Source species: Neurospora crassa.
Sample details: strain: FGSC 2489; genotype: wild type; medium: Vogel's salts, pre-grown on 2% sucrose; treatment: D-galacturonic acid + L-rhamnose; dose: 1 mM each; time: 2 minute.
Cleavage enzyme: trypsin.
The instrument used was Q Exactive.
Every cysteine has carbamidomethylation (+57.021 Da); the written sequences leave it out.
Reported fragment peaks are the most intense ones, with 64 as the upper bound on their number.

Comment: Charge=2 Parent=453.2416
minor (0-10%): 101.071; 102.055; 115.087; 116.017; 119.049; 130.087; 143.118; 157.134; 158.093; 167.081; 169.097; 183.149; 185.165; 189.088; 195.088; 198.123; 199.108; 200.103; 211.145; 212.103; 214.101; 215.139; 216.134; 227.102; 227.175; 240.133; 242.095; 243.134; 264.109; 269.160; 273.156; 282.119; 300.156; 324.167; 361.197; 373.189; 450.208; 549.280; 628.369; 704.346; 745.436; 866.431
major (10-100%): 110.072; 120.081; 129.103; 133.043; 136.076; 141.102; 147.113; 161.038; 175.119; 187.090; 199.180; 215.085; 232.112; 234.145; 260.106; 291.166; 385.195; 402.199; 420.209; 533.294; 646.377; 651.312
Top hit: CVLLEGSK
Assignment confidence: 99%
Chemical formula: C38H68N10O13S
Precursor mass error: -0.2 ppm
Explained intensity: 58%
Cleavages seen: 6 of 7
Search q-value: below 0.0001
Fragment matches:
ion	m/z
y1	147.11
y2	234.15
y3	291.17
y4	420.21
y5	533.29
y6	646.38
b2	260.11
b3	373.19
y1-H2O	129.10
y1-NH3	130.09
y2-H2O	216.13
y3-H2O	273.16
y4-H2O	402.20
y6-H2O	628.37
b2-H2O	242.10
a1	133.04
a2	232.11
int. LL-CO	199.18
int. LE-CO	215.14
int. LL	227.18
int. LE	243.13
int. LEG	300.16
Imm-E	102.06